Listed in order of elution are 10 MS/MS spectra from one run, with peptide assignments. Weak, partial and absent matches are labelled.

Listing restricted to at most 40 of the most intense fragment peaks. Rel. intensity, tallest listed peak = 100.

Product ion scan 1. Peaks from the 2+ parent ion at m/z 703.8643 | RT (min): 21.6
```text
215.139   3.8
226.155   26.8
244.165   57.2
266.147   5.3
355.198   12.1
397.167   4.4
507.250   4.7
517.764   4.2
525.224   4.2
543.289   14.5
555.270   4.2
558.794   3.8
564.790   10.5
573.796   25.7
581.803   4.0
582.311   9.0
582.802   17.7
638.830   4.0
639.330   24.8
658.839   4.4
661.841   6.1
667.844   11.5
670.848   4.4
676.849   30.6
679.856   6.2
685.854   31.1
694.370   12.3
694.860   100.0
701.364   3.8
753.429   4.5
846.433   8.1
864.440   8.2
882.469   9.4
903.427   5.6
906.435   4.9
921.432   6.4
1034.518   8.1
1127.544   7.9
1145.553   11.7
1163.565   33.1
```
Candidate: LESGRPLEKEPK with an aluminium ion in place of three protons (+23.958 Da); the site is not settled
Reliability: 90%
Neutral mass: 1405.714 Da
Fragment assignments:
y2	244.165
y7	864.440
y10²⁺	582.802
b5	543.289
b7	753.429
b8	906.435
b9	1034.518
b9²⁺	517.764
b10	1163.565
y2-H2O	226.155
y3-H2O	355.198
y7-H2O	846.433
y10-H2O²⁺	573.796
b10-H2O	1145.553
a2	215.139
parent-H2O²⁺	694.860

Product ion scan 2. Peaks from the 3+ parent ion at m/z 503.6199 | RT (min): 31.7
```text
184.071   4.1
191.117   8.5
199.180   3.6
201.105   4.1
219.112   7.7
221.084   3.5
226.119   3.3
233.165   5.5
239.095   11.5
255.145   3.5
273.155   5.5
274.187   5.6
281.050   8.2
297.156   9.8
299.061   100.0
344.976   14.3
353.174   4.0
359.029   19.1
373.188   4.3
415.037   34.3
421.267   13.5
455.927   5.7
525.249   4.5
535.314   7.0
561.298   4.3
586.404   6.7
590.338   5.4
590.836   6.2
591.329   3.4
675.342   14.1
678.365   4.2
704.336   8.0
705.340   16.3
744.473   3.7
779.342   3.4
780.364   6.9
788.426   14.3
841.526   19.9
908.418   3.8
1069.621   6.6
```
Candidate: AAPAQPMPSAGLLKR isolated at M+1
Reliability: 85%
Chemical formula: C66H114N20O18S
Bond coverage: 5 of 14
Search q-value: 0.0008
Neutral mass: 1507.838 Da (M+1 peak)
Fragment assignments:
y5	586.404
y7	744.473
y8	841.526
y8²⁺	421.267
y10	1069.621
y10²⁺	535.314
y13³⁺	455.927
y11-H2O²⁺	590.338
y11-NH3²⁺	590.836

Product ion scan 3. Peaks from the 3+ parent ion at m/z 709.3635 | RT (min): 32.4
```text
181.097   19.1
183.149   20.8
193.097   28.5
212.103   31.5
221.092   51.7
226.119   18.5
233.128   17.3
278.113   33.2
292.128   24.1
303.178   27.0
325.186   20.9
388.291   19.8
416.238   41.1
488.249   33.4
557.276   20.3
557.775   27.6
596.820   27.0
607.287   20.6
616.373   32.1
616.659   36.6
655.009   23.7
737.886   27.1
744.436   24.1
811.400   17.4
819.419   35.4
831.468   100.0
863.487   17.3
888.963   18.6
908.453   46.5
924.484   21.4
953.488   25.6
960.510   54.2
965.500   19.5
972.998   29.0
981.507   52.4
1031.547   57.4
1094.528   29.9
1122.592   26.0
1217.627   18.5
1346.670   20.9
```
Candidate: YGGPLYKEWAESQNNKIK isolated at M+1
Reliability: 99%
Chemical formula: C97H145N25O29
Bond coverage: 13 of 17
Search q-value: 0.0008
Neutral mass: 2125.069 Da (M+1 peak)
Fragment assignments:
y3	388.291
y5	616.373
y6	744.436
y7	831.468
y7²⁺	416.238
y8	960.510
y9	1031.547
y10	1217.627
y11	1346.670
y12²⁺	737.886
y13²⁺	819.419
y15²⁺	924.484
y15³⁺	616.659
y17²⁺	981.507
b2	221.092
b3	278.113
b5	488.249
b8	908.453
b9	1094.528
y17-NH3²⁺	972.998
a2	193.097
int. GGP	212.103
int. GGPL	325.186
int. YKEW	607.287

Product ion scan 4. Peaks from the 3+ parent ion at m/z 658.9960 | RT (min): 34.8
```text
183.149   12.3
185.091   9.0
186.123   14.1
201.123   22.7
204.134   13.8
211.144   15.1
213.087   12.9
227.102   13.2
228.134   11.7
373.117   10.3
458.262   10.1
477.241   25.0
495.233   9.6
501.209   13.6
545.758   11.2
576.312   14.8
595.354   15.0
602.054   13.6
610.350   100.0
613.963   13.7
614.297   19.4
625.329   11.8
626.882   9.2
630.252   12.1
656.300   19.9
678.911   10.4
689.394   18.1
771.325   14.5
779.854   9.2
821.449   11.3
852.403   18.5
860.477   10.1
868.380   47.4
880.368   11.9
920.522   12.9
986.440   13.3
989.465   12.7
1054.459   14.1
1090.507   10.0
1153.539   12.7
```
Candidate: LGKPDNPVVWPDSGSYSR isolated at M+1
Reliability: 90%
Chemical formula: C88H132N24O28
Bond coverage: 6 of 17
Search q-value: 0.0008
Neutral mass: 1973.966 Da (M+1 peak)
Fragment assignments:
y6	656.300
y7	771.325
y8	868.380
y9	1054.459
y10	1153.539
b6	625.329
b8	821.449
b9	920.522

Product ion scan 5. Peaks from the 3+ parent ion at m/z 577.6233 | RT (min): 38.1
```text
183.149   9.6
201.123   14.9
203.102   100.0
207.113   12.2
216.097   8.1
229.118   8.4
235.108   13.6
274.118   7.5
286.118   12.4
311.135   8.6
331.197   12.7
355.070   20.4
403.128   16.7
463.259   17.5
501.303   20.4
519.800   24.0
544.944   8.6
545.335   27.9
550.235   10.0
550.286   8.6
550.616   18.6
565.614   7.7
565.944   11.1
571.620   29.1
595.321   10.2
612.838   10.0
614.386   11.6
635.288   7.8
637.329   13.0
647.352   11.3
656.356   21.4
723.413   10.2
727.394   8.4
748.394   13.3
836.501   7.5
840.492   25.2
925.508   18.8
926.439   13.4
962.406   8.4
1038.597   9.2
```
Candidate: QSGM[Oxidation]SWLSSHLGLKPS
Reliability: 99%
Chemical formula: C75H119N21O24S
Bond coverage: 9 of 15
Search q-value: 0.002
Neutral mass: 1729.848 Da
Fragment assignments:
y2	203.102
y3	331.197
y5	501.303
y6	614.386
y9	925.508
y9²⁺	463.259
y10	1038.597
y10²⁺	519.800
y11²⁺	612.838
y12²⁺	656.356
b2	216.097
y12-H2O²⁺	647.352
b4-NH3	403.128
b9-H2O	962.406
b10-H2O²⁺	550.235
b12-H2O²⁺	635.288
parent-H2O³⁺	571.620
int. LS	201.123
int. SW	274.118

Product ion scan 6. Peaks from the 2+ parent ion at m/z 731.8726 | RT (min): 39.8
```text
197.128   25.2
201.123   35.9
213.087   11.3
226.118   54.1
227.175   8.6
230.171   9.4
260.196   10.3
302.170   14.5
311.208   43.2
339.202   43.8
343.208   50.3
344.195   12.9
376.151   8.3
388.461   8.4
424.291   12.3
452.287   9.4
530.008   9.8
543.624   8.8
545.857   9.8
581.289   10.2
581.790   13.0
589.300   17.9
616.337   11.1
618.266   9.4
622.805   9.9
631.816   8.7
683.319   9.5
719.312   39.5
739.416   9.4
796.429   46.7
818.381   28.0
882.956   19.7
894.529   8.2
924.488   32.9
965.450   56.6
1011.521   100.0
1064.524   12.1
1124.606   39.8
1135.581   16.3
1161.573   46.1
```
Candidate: SLTPVFVTC[Carbamidomethyl]DPAR
Reliability: 99%
Chemical formula: C64H103N17O20S
Bond coverage: 8 of 12
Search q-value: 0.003
Neutral mass: 1461.731 Da
Fragment assignments:
y3	343.208
y5	618.266
y6	719.312
y7	818.381
y8	965.450
y9	1064.524
y10	1161.573
y10²⁺	581.289
y11²⁺	631.816
b2	201.123
b3	302.170
y11-H2O²⁺	622.805
int. PVF	344.195
y10²⁺+i	581.790

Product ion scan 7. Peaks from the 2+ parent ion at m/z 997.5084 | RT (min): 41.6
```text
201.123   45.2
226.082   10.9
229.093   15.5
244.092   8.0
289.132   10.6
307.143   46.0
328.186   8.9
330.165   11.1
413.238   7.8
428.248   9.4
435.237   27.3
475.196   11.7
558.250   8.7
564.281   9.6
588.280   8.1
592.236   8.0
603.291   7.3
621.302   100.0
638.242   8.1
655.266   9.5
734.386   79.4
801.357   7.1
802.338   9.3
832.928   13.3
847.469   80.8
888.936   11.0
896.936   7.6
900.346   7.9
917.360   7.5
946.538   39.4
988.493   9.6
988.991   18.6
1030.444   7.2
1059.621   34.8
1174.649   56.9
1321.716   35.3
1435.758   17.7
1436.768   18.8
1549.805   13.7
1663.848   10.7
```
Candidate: SLENNNFDLVILGEKC[Carbamidomethyl]K isolated at M+1
Reliability: 99%
Chemical formula: C86H141N23O29S
Bond coverage: 14 of 16
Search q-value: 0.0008
Neutral mass: 1993.002 Da (M+1 peak)
Fragment assignments:
y2	307.143
y3	435.237
y4	564.281
y5	621.302
y6	734.386
y7	847.469
y8	946.538
y9	1059.621
y10	1174.649
y11	1321.716
y12	1435.758
y13	1549.805
y14	1663.848
b2	201.123
b3	330.165
b5	558.250
y2-H2O	289.132
y5-H2O	603.291
b6-NH3	655.266
b7-H2O	801.357
b7-NH3	802.338
b8-NH3	917.360
b9-NH3	1030.444
parent-NH3²⁺	988.493
int. EN-H2O	226.082
int. NN	229.093
int. EN	244.092
int. DLV	328.186
int. ILGE	413.238
int. LGEK	428.248
int. GEKC[Carbamidomethyl]	475.196
parent-NH3²⁺+i	988.991
y12+i	1436.768

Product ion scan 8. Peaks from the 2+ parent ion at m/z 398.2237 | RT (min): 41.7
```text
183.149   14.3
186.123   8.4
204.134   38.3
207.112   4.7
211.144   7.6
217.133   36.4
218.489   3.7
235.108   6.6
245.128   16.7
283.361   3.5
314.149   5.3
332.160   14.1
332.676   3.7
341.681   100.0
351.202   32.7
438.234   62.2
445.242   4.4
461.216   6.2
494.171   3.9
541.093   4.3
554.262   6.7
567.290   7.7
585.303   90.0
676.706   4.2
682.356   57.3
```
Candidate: LPFSFGK
Reliability: 99%
Chemical formula: C40H58N8O9
Bond coverage: 5 of 6
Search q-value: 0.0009
Neutral mass: 794.433 Da
Fragment assignments:
y2	204.134
y3	351.202
y4	438.234
y5	585.303
y6	682.356
y6²⁺	341.681
b2	211.144
b4	445.242
y2-H2O	186.123
y5-H2O	567.290
y6-H2O²⁺	332.676
a2	183.149
int. FS-CO	207.112
int. PF-CO	217.133
int. FS	235.108
int. PF	245.128
int. PFS-H2O	314.149
int. PFS	332.160

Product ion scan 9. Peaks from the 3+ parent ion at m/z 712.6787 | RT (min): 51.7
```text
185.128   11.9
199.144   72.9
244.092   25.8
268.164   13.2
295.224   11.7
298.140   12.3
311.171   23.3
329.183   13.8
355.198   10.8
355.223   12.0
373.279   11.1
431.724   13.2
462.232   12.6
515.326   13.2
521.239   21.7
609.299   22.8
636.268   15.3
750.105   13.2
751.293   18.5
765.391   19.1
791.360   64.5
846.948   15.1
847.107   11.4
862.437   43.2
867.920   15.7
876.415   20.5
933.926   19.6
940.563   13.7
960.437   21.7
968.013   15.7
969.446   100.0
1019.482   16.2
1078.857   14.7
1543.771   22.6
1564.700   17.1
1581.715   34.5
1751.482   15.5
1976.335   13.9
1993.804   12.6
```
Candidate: VVADGIPVAAVELLDDDQMK with a calcium ion in place of two protons (+37.947 Da); the site is not settled
Reliability: 40%
Neutral mass: 2135.014 Da
Fragment assignments:
y4	521.239
y5	636.268
y6	751.293
y14	1581.715
y14²⁺	791.360
y16²⁺	876.415
y17²⁺	933.926
y18²⁺	969.446
b2	199.144
y8-NH3	960.437
y14-NH3	1564.700
int. DQ	244.092
int. GIP	268.164

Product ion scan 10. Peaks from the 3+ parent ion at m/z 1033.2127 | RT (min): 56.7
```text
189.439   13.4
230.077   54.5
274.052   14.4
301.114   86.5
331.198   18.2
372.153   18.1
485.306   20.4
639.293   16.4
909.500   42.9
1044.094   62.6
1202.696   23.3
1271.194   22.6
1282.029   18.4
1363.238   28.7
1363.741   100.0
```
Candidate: DNAAPSPLEDPRQFVKESTSILSGLISPK isolated at M+1
Reliability: 90%
Chemical formula: C136H222N36O46
Bond coverage: 7 of 28
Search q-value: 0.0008
Neutral mass: 3096.616 Da (M+1 peak)
Fragment assignments:
y3	331.198
y12	1202.696
y19²⁺	1044.094
y23²⁺	1271.194
y25²⁺	1363.238
b2	230.077
b3	301.114
b4	372.153
int. PSPLED	639.293
y25²⁺+i	1363.741

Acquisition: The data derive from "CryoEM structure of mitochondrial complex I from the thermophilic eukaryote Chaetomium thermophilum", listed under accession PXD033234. organism=Thermochaetoides thermophila. Proteins were digested with trypsin. Instrument: Orbitrap Fusion Lumos; fragmentation: HCD.